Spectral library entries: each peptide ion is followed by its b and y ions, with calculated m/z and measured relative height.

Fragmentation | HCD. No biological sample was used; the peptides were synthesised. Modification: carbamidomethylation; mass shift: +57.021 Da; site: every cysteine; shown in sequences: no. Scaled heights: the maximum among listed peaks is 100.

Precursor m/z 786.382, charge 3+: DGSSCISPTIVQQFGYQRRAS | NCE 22
1093.045,1.0 y19++
1049.529,14.0 y18++
1006.013,22.0 y17++
925.997,44.0 y16++
869.455,100.0 y15++
825.939,47.0 y14++
777.413,12.0 y13++
707.266,4.0 b7
670.347,4.0 y11++
620.813,1.0 y10++
620.234,9.0 b6
507.150,6.0 b5
347.120,3.0 b4
260.088,6.0 b3
173.056,2.0 b2

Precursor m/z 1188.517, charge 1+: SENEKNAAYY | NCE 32
1007.443,48.0 b9
844.380,70.0 b8
773.342,94.0 b7
729.357,35.0 y6
702.305,100.0 b6
588.262,30.0 b5
460.167,96.0 b4
331.125,27.0 b3
217.082,35.0 b2

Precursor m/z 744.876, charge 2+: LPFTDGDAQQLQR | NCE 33
1375.660,9.0 y12
1278.607,66.0 y11
1131.539,100.0 y10
1073.490,2.0 b10
1030.491,61.0 y9
915.464,67.0 y8
858.443,13.0 y7
746.336,5.0 b7
743.416,53.0 y6
688.334,80.0 y12++
672.379,18.0 y5
639.807,5.0 y11++
631.309,4.0 b6
574.287,8.0 b5
566.273,4.0 y10++
544.320,17.0 y4
459.260,7.0 b4
416.262,13.0 y3
358.213,12.0 b3
303.178,14.0 y2
211.144,46.0 b2
175.119,20.0 y1

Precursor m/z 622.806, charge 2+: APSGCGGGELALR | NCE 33
1173.568,4.0 y12
1076.515,100.0 y11
989.483,56.0 y10
932.462,27.0 y9
886.372,1.0 b10
772.431,67.0 y8
715.410,21.0 y7
658.388,9.0 y6
601.367,3.0 y5
587.288,93.0 y12++
538.761,3.0 y11++
473.181,5.0 b5
472.324,12.0 y4
466.735,7.0 y9++
359.240,7.0 y3
313.151,7.0 b4
288.203,7.0 y2
256.129,9.0 b3
175.119,19.0 y1
169.097,21.0 b2

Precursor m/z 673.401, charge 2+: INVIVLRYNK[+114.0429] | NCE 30
1232.711,8.0 y9
1118.668,38.0 y8
1085.647,9.0 b9
1019.600,86.0 y7
971.604,4.0 b8
906.516,97.0 y6
807.447,49.0 y5
694.363,22.0 y4
559.838,5.0 y8++
539.355,5.0 b5
538.262,6.0 y3
510.303,2.0 y7++
453.761,2.0 y6++
440.287,11.0 b4
375.199,6.0 y2
327.203,65.0 b3
261.156,14.0 y1
228.134,100.0 b2

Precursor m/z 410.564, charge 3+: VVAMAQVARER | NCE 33
829.464,6.0 y7
758.427,2.0 y6
630.368,2.0 y5
600.317,2.0 b6
565.809,24.0 y10++
531.300,2.0 y4
516.274,100.0 y9++
480.756,17.0 y8++
415.236,11.0 y7++
379.717,3.0 y6++
315.688,1.0 y5++
304.162,2.0 y2
270.181,1.0 b3
199.144,10.0 b2
175.119,12.0 y1